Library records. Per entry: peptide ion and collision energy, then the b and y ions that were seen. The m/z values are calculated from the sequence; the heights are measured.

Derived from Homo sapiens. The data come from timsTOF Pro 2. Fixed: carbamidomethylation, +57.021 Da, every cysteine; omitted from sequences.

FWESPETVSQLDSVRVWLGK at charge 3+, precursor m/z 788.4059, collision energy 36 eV
m/z: 317.218; Int: 23 [y3]
m/z: 334.155; Int: 100 [b2]
m/z: 463.198; Int: 25 [b3]
m/z: 472.787; Int: 52 [y8++]
m/z: 503.298; Int: 89 [y4]
m/z: 550.230; Int: 42 [b4]
m/z: 647.282; Int: 20 [b5]
m/z: 694.388; Int: 36 [y12++]
m/z: 758.467; Int: 19 [y6]
m/z: 776.325; Int: 17 [b6]
m/z: 794.446; Int: 12 [y14++]
m/z: 858.968; Int: 39 [y15++]
m/z: 907.494; Int: 81 [y16++]
m/z: 944.568; Int: 25 [y8]
m/z: 951.010; Int: 51 [y17++]
m/z: 1015.531; Int: 96 [y18++]
m/z: 1059.595; Int: 11 [y9]
m/z: 1108.571; Int: 36 [y19++]
m/z: 1109.052; Int: 37 [b19++]
m/z: 1387.769; Int: 28 [y12]
m/z: 1486.838; Int: 14 [y13]

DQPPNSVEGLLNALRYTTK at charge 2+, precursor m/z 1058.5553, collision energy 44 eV
m/z: 349.208; Int: 98 [y3]
m/z: 512.271; Int: 100 [y4]
m/z: 738.342; Int: 65 [b7]
m/z: 1079.621; Int: 80 [y9]
m/z: 1249.726; Int: 64 [y11]
m/z: 1264.617; Int: 48 [b12]

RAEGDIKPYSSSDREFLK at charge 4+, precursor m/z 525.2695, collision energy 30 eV
m/z: 434.238; Int: 100 [b8++]
m/z: 491.254; Int: 7 [y8++]
m/z: 515.769; Int: 80 [b9++]
m/z: 529.237; Int: 89 [b5]
m/z: 642.321; Int: 56 [b6]
m/z: 664.828; Int: 72 [y11++]
m/z: 770.416; Int: 30 [b7]
m/z: 894.468; Int: 26 [y7]
m/z: 919.937; Int: 80 [b16++]
m/z: 1068.532; Int: 18 [y9]
m/z: 1231.595; Int: 27 [y10]
m/z: 1328.648; Int: 12 [y11]

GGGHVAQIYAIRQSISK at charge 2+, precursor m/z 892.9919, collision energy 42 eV
m/z: 309.131; Int: 100 [b4]
m/z: 347.229; Int: 43 [y3]
m/z: 408.199; Int: 62 [b5]
m/z: 434.261; Int: 22 [y4]
m/z: 479.236; Int: 59 [b6]
m/z: 607.295; Int: 27 [b7]
m/z: 718.421; Int: 56 [y6]
m/z: 720.379; Int: 66 [b8]
m/z: 831.505; Int: 42 [y7]
m/z: 883.442; Int: 29 [b9]
m/z: 902.542; Int: 15 [y8]
m/z: 1065.605; Int: 30 [y9]
m/z: 1067.563; Int: 39 [b11]
m/z: 1178.689; Int: 25 [y10]
m/z: 1306.748; Int: 22 [y11]
m/z: 1377.785; Int: 22 [y12]
m/z: 1551.839; Int: 4 [b15]

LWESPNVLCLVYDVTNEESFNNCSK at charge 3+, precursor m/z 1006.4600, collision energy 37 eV
m/z: 300.171; Int: 80 [b2]
m/z: 394.175; Int: 88 [y3]
m/z: 429.213; Int: 100 [b3]
m/z: 508.218; Int: 74 [y4]
m/z: 516.245; Int: 52 [b4]
m/z: 613.298; Int: 33 [b5]
m/z: 614.749; Int: 71 [y10++]
m/z: 622.261; Int: 72 [y5]
m/z: 665.272; Int: 86 [y11++]
m/z: 714.807; Int: 52 [y12++]
m/z: 727.341; Int: 59 [b6]
m/z: 769.330; Int: 61 [y6]
m/z: 772.320; Int: 45 [y13++]
m/z: 826.409; Int: 90 [b7]
m/z: 853.852; Int: 77 [y14++]
m/z: 856.362; Int: 72 [y7]
m/z: 903.386; Int: 54 [y15++]
m/z: 939.493; Int: 36 [b8]
m/z: 959.928; Int: 37 [y16++]
m/z: 985.404; Int: 59 [y8]
m/z: 1039.943; Int: 52 [y17++]
m/z: 1096.485; Int: 52 [y18++]
m/z: 1099.524; Int: 41 [b9]
m/z: 1114.447; Int: 63 [y9]
m/z: 1203.041; Int: 42 [y20++]
m/z: 1212.608; Int: 33 [b10]
m/z: 1228.490; Int: 39 [y10]
m/z: 1295.083; Int: 46 [y22++]
m/z: 1311.677; Int: 13 [b11]
m/z: 1329.538; Int: 47 [y11]
m/z: 1359.605; Int: 26 [y23++]
m/z: 1428.606; Int: 8 [y12]
m/z: 1474.740; Int: 21 [b12]
m/z: 1543.633; Int: 48 [y13]
m/z: 1589.767; Int: 59 [b13]
m/z: 1688.835; Int: 16 [b14]

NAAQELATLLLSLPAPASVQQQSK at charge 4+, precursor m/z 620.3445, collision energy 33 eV
m/z: 486.759; Int: 100 [y9++]
m/z: 570.804; Int: 13 [y11++]
m/z: 618.321; Int: 6 [y5]
m/z: 804.421; Int: 6 [y7]
m/z: 875.458; Int: 51 [y8]
m/z: 972.511; Int: 68 [y9]
m/z: 1140.601; Int: 29 [y11]

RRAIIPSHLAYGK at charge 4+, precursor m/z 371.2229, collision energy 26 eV
m/z: 249.169; Int: 73 [b4++]
m/z: 305.711; Int: 56 [b5++]
m/z: 354.237; Int: 100 [b6++]
m/z: 367.198; Int: 28 [y3]
m/z: 397.753; Int: 98 [b7++]
m/z: 438.235; Int: 36 [y4]
m/z: 466.283; Int: 55 [b8++]
m/z: 497.331; Int: 53 [b4]
m/z: 551.319; Int: 33 [y5]
m/z: 610.415; Int: 4 [b5]
m/z: 707.468; Int: 37 [b6]
m/z: 794.500; Int: 38 [b7]

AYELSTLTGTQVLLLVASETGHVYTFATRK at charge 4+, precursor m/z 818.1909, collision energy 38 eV
m/z: 364.150; Int: 42 [b3]
m/z: 404.262; Int: 34 [y3]
m/z: 475.299; Int: 9 [y4]
m/z: 477.234; Int: 37 [b4]
m/z: 561.806; Int: 50 [y9++]
m/z: 564.266; Int: 16 [b5]
m/z: 590.317; Int: 40 [y10++]
m/z: 622.367; Int: 21 [y5]
m/z: 640.841; Int: 29 [y11++]
m/z: 665.314; Int: 12 [b6]
m/z: 705.362; Int: 53 [y12++]
m/z: 723.415; Int: 44 [y6]
m/z: 748.878; Int: 55 [y13++]
m/z: 778.398; Int: 26 [b7]
m/z: 784.397; Int: 100 [y14++]
m/z: 833.931; Int: 72 [y15++]
m/z: 879.446; Int: 33 [b8]
m/z: 886.478; Int: 31 [y7]
m/z: 890.473; Int: 48 [y16++]
m/z: 947.015; Int: 48 [y17++]
m/z: 985.547; Int: 18 [y8]
m/z: 1003.557; Int: 51 [y18++]
m/z: 1053.091; Int: 26 [y19++]
m/z: 1117.121; Int: 42 [y20++]
m/z: 1122.605; Int: 22 [y9]
m/z: 1143.105; Int: 30 [b22++]
m/z: 1165.574; Int: 28 [b11]
m/z: 1167.644; Int: 22 [y21++]
m/z: 1179.627; Int: 20 [y10]
m/z: 1196.155; Int: 30 [y22++]
m/z: 1246.679; Int: 28 [y23++]
m/z: 1264.642; Int: 21 [b12]
m/z: 1280.675; Int: 8 [y11]
m/z: 1377.726; Int: 15 [b13]
m/z: 1666.855; Int: 25 [y15]

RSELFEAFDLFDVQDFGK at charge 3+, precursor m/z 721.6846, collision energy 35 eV
m/z: 204.134; Int: 12 [y2]
m/z: 351.203; Int: 21 [y3]
m/z: 373.183; Int: 8 [b3]
m/z: 381.693; Int: 14 [b6++]
m/z: 417.211; Int: 12 [b7++]
m/z: 466.230; Int: 9 [y4]
m/z: 478.230; Int: 1 [y8++]
m/z: 486.267; Int: 14 [b4]
m/z: 490.745; Int: 12 [b8++]
m/z: 534.772; Int: 12 [y9++]
m/z: 548.259; Int: 16 [b9++]
m/z: 592.285; Int: 23 [y10++]
m/z: 594.288; Int: 19 [y5]
m/z: 604.801; Int: 14 [b10++]
m/z: 633.336; Int: 13 [b5]
m/z: 665.819; Int: 12 [y11++]
m/z: 693.357; Int: 20 [y6]
m/z: 735.849; Int: 8 [b12++]
m/z: 762.378; Int: 21 [b6]
m/z: 808.384; Int: 100 [y7]
m/z: 833.415; Int: 29 [b7]
m/z: 849.412; Int: 12 [b14++]
m/z: 955.452; Int: 61 [y8]
m/z: 980.460; Int: 6 [b16++]
m/z: 980.484; Int: 12 [b8]
m/z: 1068.536; Int: 11 [y9]
m/z: 1095.510; Int: 31 [b9]
m/z: 1183.563; Int: 32 [y10]
m/z: 1208.595; Int: 10 [b10]
m/z: 1330.631; Int: 1 [y11]
m/z: 1355.663; Int: 6 [b11]
m/z: 1401.668; Int: 3 [y12]
m/z: 1470.690; Int: 11 [b12]

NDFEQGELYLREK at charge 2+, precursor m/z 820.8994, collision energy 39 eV
m/z: 377.146; Int: 49 [b3]
m/z: 506.188; Int: 41 [b4]
m/z: 545.341; Int: 100 [y4]
m/z: 708.404; Int: 67 [y5]
m/z: 821.488; Int: 8 [y6]
m/z: 933.395; Int: 23 [b8]
m/z: 950.531; Int: 56 [y7]
m/z: 1007.552; Int: 43 [y8]
m/z: 1209.542; Int: 52 [b10]
m/z: 1264.653; Int: 6 [y10]
m/z: 1411.722; Int: 33 [y11]

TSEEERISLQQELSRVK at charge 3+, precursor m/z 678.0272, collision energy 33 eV
m/z: 366.224; Int: 63 [y6++]
m/z: 489.314; Int: 44 [y4]
m/z: 494.283; Int: 29 [y8++]
m/z: 550.825; Int: 53 [y9++]
m/z: 587.291; Int: 94 [b10++]
m/z: 594.341; Int: 32 [y10++]
m/z: 602.398; Int: 14 [y5]
m/z: 731.441; Int: 46 [y6]
m/z: 732.316; Int: 48 [b6]
m/z: 857.976; Int: 64 [y14++]
m/z: 859.500; Int: 100 [y7]
m/z: 922.497; Int: 45 [y15++]
m/z: 943.484; Int: 29 [b16++]
m/z: 966.013; Int: 89 [y16++]
m/z: 987.558; Int: 41 [y8]
m/z: 1045.516; Int: 53 [b9]
m/z: 1173.575; Int: 18 [b10]
m/z: 1430.676; Int: 39 [b12]

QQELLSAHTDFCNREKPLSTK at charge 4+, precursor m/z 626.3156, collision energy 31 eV
m/z: 257.124; Int: 46 [b2]
m/z: 386.167; Int: 46 [b3]
m/z: 536.809; Int: 68 [y9++]
m/z: 545.329; Int: 53 [y5]
m/z: 616.824; Int: 92 [y10++]
m/z: 690.359; Int: 77 [y11++]
m/z: 747.872; Int: 69 [y12++]
m/z: 770.404; Int: 43 [b7]
m/z: 798.396; Int: 71 [y13++]
m/z: 802.467; Int: 100 [y7]
m/z: 866.925; Int: 57 [y14++]
m/z: 902.444; Int: 68 [y15++]
m/z: 979.463; Int: 72 [b16++]
m/z: 1187.595; Int: 40 [y20++]

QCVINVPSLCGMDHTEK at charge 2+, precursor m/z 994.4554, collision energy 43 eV
m/z: 388.165; Int: 69 [b3]
m/z: 501.249; Int: 45 [b4]
m/z: 615.292; Int: 64 [b5]
m/z: 629.289; Int: 28 [y5]
m/z: 714.360; Int: 100 [b6]
m/z: 977.382; Int: 34 [y8]
m/z: 1011.529; Int: 54 [b9]
m/z: 1090.466; Int: 76 [y9]
m/z: 1274.550; Int: 54 [y11]
m/z: 1373.619; Int: 33 [y12]
m/z: 1487.662; Int: 49 [y13]
m/z: 1600.746; Int: 45 [y14]

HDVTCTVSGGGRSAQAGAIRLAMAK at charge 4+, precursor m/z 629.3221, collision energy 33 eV
m/z: 253.093; Int: 100 [b2]
m/z: 352.162; Int: 60 [b3]
m/z: 420.228; Int: 48 [y4]
m/z: 453.209; Int: 24 [b4]
m/z: 533.312; Int: 33 [y5]
m/z: 565.329; Int: 30 [y11++]
m/z: 613.240; Int: 10 [b5]
m/z: 693.315; Int: 62 [b14++]
m/z: 714.288; Int: 50 [b6]
m/z: 750.925; Int: 39 [y15++]
m/z: 757.344; Int: 5 [b15++]
m/z: 779.436; Int: 36 [y16++]
m/z: 792.863; Int: 57 [b16++]
m/z: 807.946; Int: 34 [y17++]
m/z: 813.356; Int: 44 [b7]
m/z: 821.374; Int: 50 [b17++]
m/z: 851.462; Int: 64 [y18++]
m/z: 900.388; Int: 11 [b8]
m/z: 900.997; Int: 87 [y19++]
m/z: 930.555; Int: 36 [y9]
m/z: 951.521; Int: 41 [y20++]
m/z: 957.409; Int: 28 [b9]
m/z: 1001.592; Int: 27 [y10]
m/z: 1031.536; Int: 56 [y21++]
m/z: 1082.060; Int: 49 [y22++]
m/z: 1200.688; Int: 30 [y12]
m/z: 1287.720; Int: 28 [y13]